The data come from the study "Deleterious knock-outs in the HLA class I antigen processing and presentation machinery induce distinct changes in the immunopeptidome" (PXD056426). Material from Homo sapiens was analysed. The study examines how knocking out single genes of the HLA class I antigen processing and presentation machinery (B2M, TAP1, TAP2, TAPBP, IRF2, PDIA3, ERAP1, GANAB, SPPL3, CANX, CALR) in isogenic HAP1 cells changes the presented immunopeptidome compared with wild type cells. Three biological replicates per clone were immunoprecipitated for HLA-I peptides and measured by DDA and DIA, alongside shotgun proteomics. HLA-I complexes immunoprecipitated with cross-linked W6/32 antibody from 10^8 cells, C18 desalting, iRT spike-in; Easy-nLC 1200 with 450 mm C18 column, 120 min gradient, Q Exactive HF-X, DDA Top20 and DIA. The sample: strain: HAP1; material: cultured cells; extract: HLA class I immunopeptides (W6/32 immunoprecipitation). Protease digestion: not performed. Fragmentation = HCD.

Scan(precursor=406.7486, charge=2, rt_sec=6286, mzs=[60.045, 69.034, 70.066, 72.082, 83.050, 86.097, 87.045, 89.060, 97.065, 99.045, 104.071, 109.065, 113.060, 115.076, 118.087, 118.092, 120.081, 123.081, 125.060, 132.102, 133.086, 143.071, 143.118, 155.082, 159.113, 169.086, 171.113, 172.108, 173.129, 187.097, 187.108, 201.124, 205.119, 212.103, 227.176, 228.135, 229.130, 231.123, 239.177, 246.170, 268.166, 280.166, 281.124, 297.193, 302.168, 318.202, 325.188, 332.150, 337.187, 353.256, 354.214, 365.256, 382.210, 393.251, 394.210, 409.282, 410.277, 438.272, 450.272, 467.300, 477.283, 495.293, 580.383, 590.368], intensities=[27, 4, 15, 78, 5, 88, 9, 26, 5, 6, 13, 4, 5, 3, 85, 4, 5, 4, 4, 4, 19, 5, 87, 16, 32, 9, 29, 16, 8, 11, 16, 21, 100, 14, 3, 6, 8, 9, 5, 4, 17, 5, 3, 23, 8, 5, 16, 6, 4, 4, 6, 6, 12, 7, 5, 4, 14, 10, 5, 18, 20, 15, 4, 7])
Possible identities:
1. GLGPGLISV (high, 90%)
2. AGPVGLLSV (very low, 5%)
Theoretical neutral mass: 811.4804 Da
Share of listed intensity explained: 71%
Backbone bonds with an ion: 7 of 8
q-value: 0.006
Protein match: Kin of IRRE-like protein 2 (KIRREL2, Q6UWL6)
Organism: Homo sapiens
Measured neutral mass: 811.483 Da
Fragment annotation, taking the likeliest candidate: 60.05 (immonium S) | 70.07 (immonium P) | 72.08 (immonium V) | 86.10 (immonium L/I) | 118.09 (y1) | 143.12 (a2) | 155.08 (internal GP) | 171.11 (b2) | 173.13 (internal IS-CO) | 187.11 (y2-H2O) | 201.12 (internal IS) | 205.12 (y2) | 212.10 (internal GPG) | 227.18 (internal LI) | 228.14 (b3) | 268.17 (internal LGP) | 297.19 (a4) | 318.20 (y3) | 325.19 (b4) | 354.21 (a5) | 382.21 (b5) | 467.30 (a6) | 477.28 (b6-H2O) | 495.29 (b6) | 590.37 (b7-H2O)